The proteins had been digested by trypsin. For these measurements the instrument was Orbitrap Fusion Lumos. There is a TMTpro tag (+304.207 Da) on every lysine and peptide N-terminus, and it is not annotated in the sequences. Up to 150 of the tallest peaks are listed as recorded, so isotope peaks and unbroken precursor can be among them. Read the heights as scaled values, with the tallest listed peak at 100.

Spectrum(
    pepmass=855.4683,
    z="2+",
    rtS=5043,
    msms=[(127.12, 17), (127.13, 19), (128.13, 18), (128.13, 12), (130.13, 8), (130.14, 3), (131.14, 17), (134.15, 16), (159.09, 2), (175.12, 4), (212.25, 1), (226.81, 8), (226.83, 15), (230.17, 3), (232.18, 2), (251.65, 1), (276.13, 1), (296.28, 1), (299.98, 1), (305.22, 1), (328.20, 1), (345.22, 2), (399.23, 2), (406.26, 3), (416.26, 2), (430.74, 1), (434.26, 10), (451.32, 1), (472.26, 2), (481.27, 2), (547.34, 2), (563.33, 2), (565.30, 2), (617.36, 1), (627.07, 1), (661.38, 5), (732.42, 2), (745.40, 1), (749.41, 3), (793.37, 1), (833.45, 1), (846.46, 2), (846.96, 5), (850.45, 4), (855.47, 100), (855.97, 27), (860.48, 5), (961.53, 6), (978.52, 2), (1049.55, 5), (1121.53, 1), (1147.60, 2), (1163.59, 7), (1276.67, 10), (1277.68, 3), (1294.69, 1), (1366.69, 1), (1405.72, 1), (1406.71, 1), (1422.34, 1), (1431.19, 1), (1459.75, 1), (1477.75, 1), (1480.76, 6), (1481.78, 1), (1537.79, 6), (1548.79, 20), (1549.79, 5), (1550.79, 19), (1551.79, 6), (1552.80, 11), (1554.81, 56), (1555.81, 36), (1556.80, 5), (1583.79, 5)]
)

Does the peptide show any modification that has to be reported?
None to report.

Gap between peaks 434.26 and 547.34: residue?
Gap of 113.08 observed, consistent with residue mass 113.08 for leucine or isoleucine (L/I).

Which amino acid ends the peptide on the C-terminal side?
Arginine (R).

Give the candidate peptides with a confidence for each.
ELNAQTWFAGLR (prob. 99%)

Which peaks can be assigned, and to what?
855.47,p(2+)
855.97,p(2+) iso1
127.13,tag reporter
128.13,tag reporter
131.14,tag reporter
127.12,tag reporter
134.15,tag reporter
128.13,tag reporter
1276.67,y11
434.26,b1
130.13,tag reporter
1163.59,y10
961.53,b6
1049.55,y9
860.48,b5
846.96,p-17(2+)
661.38,b3
850.45,y7
175.12,y1
1277.68,y11 iso1
406.26,a1
130.14,tag reporter
749.41,y6
563.33,y5
416.26,y4
547.34,b2
159.09,imm(W)
732.42,b4
978.52,y8
846.46,p-18(2+)
399.23,y4-17
1147.60,b7
345.22,y3
328.20,y3-17
305.22,intact tag
276.13,int(FAG)

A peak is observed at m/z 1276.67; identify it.
You are looking at y11 at m/z 1276.67, which corresponds to the last 11 residues (LNAQTWFAGLR), charge 1+.

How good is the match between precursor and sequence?
The theoretical value, m/z 855.4683, yields a relative error of -0.1 ppm.

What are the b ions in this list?
b1, b2, b3, b4, b5, b6 and b7.